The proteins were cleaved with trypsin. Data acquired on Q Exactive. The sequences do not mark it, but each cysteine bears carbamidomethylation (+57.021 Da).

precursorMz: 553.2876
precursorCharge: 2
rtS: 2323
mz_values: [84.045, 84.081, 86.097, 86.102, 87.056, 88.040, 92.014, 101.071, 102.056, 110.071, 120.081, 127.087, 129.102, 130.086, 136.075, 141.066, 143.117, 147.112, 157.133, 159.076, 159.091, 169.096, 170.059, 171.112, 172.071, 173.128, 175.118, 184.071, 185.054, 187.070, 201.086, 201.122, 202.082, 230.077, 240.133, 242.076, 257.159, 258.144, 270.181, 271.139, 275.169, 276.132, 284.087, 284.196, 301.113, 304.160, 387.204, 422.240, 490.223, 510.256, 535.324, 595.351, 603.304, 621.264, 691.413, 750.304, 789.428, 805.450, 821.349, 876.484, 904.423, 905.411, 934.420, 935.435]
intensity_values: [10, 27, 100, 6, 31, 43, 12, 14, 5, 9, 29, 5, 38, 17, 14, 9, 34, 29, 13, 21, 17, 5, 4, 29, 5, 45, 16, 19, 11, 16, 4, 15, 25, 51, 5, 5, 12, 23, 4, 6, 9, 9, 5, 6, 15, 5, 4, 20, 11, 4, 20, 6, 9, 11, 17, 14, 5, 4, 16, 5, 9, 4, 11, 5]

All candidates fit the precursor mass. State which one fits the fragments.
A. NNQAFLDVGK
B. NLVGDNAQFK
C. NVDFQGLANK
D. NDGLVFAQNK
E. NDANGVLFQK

NDANGVLFQK (E). How many b and y ions match? 1 for A, 3 for B, 1 for C, 4 for D and 9 for E.

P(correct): 99%
Fragment matches:
mz,ion
84.05,immonium Q-NH3
84.08,immonium K-NH3
86.10,immonium L/I
87.06,a1
88.04,immonium D
101.07,immonium Q
120.08,immonium F
129.10,y1-H2O
130.09,y1-NH3
147.11,y1
202.08,a2
230.08,b2
257.16,y2-H2O
258.14,y2-NH3
270.18,int. GVL
271.14,int. NGV
275.17,y2
284.09,b3-NH3
301.11,b3
422.24,y3
535.32,y4
691.41,y6
805.45,y7
876.48,y8
Likely co-fragmented peptide: AVLAEMGEER [z=2] - b2 171.11, y1 175.12, b3 284.20, y2 304.16, y4 490.22, y5 621.26, y6 750.30